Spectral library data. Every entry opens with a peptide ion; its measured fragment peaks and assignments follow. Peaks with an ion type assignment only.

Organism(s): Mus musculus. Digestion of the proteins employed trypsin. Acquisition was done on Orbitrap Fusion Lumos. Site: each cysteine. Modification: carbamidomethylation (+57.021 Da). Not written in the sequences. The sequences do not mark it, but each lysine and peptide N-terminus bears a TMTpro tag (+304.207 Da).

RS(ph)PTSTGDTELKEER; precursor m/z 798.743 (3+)
112.09 4 immonium R-17
175.12 40 y1
265.67 4 b2-98^2+
286.15 5 y2-18
304.16 36 y2
305.21 15 cleaved tag
314.66 7 b2^2+
461.31 20 b1
530.34 65 b2-98
544.79 6 b8-98^2+
595.84 5 y7-18^2+
741.39 6 y10^2+
784.91 7 y11^2+
865.50 4 y4
918.47 10 y14-98^2+
978.59 21 y5
997.04 7 b13-98^2+
1046.04 4 b13^2+
1088.56 19 b8-98
1186.54 8 b8
1191.66 4 y7-17
1208.68 100 y7
1318.65 5 b10-98
1481.77 5 y10
1568.80 5 y11
1766.91 65 y13
Probability correct: 0.99

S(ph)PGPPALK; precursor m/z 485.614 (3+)
141.10 6 PA-28 internal
155.08 1 PG internal
167.12 2 PP-28 internal
169.10 9 PA internal
195.11 3 PP internal
266.15 5 PPA internal
282.18 2 PAL internal
305.21 10 cleaved tag
379.23 1 PPAL internal
451.32 59 y1
471.29 4 b2-98
472.21 12 b1
528.31 90 b3-98
564.40 49 y2
598.29 6 a3
625.36 9 b4-98
626.29 100 b3
635.44 25 y3
723.34 5 b4
732.49 62 y4
793.45 3 b6-98
829.55 17 y5
Probability correct: 0.99

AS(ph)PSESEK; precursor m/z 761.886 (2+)
305.21 19 cleaved tag
348.26 10 a1
376.25 19 b1
445.27 59 b2-98
451.32 20 y1
542.33 3 b3-98
562.35 1 y2-18
580.36 8 y2
629.36 1 b4-98
649.38 2 y3-18
667.39 15 y3
709.32 2 b4-18
712.90 100 precursor-98^2+
758.40 7 b5-98
778.43 2 y4-18
796.44 6 y4
838.37 1 b5-18
845.43 3 b6-98
865.45 2 y5-18
883.47 6 y5
962.51 5 y6-18
974.47 6 b7-98
980.52 41 y6
1049.54 9 y7-98
Probability correct: 0.99